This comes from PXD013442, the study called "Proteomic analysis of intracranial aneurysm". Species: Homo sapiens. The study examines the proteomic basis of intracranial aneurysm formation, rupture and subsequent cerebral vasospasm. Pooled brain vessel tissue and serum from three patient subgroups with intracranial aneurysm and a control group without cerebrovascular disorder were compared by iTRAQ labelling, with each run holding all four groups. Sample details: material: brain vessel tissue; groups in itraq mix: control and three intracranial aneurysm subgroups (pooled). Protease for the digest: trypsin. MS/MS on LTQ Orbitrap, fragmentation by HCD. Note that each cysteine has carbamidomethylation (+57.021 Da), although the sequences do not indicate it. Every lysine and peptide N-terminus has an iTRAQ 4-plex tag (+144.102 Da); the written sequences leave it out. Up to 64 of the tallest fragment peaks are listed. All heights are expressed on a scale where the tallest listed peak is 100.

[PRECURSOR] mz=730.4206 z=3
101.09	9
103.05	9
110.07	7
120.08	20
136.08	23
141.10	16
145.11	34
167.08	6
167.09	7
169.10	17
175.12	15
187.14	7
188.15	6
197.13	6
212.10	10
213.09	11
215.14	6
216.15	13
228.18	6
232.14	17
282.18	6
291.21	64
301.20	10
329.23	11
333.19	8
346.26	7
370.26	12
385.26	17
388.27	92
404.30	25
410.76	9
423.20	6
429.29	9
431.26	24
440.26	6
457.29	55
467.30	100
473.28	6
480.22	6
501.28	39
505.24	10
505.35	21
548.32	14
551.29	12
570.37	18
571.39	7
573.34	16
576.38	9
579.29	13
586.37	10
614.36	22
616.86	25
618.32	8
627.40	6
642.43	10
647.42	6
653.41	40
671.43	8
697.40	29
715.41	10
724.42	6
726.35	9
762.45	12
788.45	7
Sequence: STPAITLESPDIKYPLR
Match probability: 99%
Modified residues: only the fixed ones
Error: +2.4 ppm
Share of listed intensity explained: 38%
Bond coverage: 12 of 16
From protein: NADH-cytochrome b5 reductase 3 (CYB5R3, P00387)
Position in protein: 30-46
Taxon: Homo sapiens
Observed mass: 2188.240 Da
Peak labels:
136.08  imm Y
145.11  cleaved tag
175.12  y1
232.14  b1
282.18  PAI internal
333.19  b2
385.26  y3
410.76  y5++
467.30  y6++
473.28  a4
501.28  b4
548.32  y4
573.34  y8++
586.37  a5
614.36  b5
616.86  y9++
697.40  b6-H2O
715.41  b6
724.42  p-H2O+++
788.45  y12++